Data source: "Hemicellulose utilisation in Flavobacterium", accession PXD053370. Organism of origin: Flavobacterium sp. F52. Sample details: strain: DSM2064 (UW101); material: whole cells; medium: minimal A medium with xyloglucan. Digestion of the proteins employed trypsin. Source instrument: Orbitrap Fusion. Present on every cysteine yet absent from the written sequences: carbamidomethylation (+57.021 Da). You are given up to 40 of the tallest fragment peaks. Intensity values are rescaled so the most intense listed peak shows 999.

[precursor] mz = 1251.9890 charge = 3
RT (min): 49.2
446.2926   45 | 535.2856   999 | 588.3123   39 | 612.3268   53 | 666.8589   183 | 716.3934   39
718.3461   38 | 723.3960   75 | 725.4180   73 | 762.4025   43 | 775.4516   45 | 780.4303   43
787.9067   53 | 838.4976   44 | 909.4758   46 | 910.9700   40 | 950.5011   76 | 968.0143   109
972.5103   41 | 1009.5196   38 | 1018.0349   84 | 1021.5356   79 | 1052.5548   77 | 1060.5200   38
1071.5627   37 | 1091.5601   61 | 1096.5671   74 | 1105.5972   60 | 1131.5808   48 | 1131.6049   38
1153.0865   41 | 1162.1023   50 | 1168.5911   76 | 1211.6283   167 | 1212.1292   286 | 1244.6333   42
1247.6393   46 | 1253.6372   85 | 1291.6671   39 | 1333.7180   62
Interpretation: IIDGLNVIANYAFTESIVTSSNVPTIAAGSTVPGYAK
Match probability: 0.60
Neutral mass: 3752.945 Da
Marked peaks:
535.2856,y5
666.8589,y14²⁺
716.3934,y15²⁺
725.4180,b7
838.4976,b8
910.9700,y19²⁺
1021.5356,y11